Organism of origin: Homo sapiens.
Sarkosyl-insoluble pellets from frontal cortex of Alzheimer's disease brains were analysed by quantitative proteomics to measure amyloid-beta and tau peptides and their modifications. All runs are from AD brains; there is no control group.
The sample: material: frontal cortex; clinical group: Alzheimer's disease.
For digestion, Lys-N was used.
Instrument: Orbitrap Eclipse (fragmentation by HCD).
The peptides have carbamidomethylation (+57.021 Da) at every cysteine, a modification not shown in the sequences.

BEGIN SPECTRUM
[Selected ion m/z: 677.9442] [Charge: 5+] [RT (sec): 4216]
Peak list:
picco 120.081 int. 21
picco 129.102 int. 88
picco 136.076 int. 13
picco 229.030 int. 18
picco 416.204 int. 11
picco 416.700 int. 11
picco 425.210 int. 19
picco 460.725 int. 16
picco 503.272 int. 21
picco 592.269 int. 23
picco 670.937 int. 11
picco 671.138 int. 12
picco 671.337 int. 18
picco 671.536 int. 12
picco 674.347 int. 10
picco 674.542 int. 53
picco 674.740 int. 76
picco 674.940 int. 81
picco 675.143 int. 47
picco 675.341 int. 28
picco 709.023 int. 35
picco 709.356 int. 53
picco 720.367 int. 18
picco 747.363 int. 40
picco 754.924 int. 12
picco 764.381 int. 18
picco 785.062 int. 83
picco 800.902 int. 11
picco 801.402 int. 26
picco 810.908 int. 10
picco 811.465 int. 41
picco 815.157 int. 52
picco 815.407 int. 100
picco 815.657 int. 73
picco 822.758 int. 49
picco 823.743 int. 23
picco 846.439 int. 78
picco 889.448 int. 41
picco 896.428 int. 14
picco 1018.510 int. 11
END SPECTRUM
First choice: KGFGSDKEAILDIITSRSNRQRQEVCQSY
Conf.: 0.90
Modified residues: only the fixed ones
Molecular formula: C142H233N45O49S
Error: +0.0 ppm
Explained intensity: 59%
Backbone bonds with an ion: 9 of 28
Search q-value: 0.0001
Protein match: Annexin A6 (ANXA6, P08133)
Protein's organism: Homo sapiens
Neutral mass: 3384.685 Da
Peaks accounted for:
ion	m/z
y16^3	671.337
y17^3	709.023
y18^3	747.363
y19^3	785.062
y20^3	822.758
y21^3	846.439
y22^3	889.448
y26^3	1018.510
b6	592.269
b7	720.367
b8^2	425.210
b9^2	460.725
b8-18^2	416.204
b8-17^2	416.700
prec-18^5	674.347
prec-17^5	674.542
imm(F)	120.081
imm(Y)	136.076
prec-17^5 iso1	674.740
prec-17^5 iso2	674.940
prec-17^5 iso3	675.143
y17^3 iso1	709.356